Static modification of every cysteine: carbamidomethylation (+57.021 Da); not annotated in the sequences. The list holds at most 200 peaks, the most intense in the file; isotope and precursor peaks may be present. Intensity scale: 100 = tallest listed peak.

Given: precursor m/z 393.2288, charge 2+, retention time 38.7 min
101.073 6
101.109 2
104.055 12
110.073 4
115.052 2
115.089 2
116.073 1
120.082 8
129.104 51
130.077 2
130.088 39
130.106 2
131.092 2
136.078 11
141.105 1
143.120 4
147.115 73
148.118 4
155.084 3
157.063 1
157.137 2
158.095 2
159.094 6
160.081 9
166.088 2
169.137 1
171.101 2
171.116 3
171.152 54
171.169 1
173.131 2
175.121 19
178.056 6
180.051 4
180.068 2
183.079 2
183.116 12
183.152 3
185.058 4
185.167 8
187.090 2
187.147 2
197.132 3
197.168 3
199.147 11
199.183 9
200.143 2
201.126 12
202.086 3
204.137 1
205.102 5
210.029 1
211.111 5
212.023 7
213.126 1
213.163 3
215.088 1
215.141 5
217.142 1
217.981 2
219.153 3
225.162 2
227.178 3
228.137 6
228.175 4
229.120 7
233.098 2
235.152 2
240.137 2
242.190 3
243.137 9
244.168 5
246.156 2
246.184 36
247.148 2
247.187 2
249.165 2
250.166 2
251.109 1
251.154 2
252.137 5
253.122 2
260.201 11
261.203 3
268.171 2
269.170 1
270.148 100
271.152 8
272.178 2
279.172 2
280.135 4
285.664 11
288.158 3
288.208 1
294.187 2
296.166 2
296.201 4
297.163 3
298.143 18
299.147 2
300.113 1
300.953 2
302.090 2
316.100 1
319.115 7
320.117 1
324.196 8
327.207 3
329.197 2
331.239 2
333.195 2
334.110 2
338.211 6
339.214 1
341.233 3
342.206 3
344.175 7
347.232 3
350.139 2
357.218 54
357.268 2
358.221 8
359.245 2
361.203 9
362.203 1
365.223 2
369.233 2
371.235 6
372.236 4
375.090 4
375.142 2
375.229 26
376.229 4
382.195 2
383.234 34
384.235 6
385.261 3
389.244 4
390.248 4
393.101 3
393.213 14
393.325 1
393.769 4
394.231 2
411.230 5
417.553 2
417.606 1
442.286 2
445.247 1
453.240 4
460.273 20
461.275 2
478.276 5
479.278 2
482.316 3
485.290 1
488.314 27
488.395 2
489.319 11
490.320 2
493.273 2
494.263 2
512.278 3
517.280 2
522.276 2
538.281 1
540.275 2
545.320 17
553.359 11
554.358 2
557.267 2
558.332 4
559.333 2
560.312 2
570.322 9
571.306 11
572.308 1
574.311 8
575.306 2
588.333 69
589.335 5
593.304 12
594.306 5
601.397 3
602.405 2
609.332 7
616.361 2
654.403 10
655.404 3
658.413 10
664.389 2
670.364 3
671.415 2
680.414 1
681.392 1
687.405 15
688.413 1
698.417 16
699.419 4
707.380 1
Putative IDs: {"SN[Ammonia-loss]ILEVK": "75%"}
Identified fragments: 101.109 -> K immonium, 129.104 -> y1-18, 130.088 -> y1-17, 130.106 -> y1-18+i, 131.092 -> y1-17+i, 147.115 -> y1, 148.118 -> y1+i, 157.063 -> a2, 185.058 -> b2, 228.175 -> y2-18, 246.184 -> y2, 247.187 -> y2+i, 270.148 -> a3, 271.152 -> a3+i, 280.135 -> b3-18, 298.143 -> b3, 299.147 -> b3+i, 324.196 -> N[Ammonia-loss]IL internal, 342.206 -> LEV internal, 357.218 -> y3-18, 358.221 -> y3-18+i, 375.229 -> y3, 376.229 -> y3+i, 383.234 -> a4, 384.235 -> a4+i, 411.230 -> b4, 453.240 -> N[Ammonia-loss]ILE internal, 488.314 -> y4, 489.319 -> y4+i, 490.320 -> y4+2i, 512.278 -> a5, 540.275 -> b5, 601.397 -> y5, 602.405 -> y5+i, 680.414 -> y6-18, 681.392 -> y6-17, 698.417 -> y6, 699.419 -> y6+i

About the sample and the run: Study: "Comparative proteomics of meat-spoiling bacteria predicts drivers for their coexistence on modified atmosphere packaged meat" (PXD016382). The sample was digested using trypsin. MS instrument: Q Exactive HF-X | fragmentation: HCD.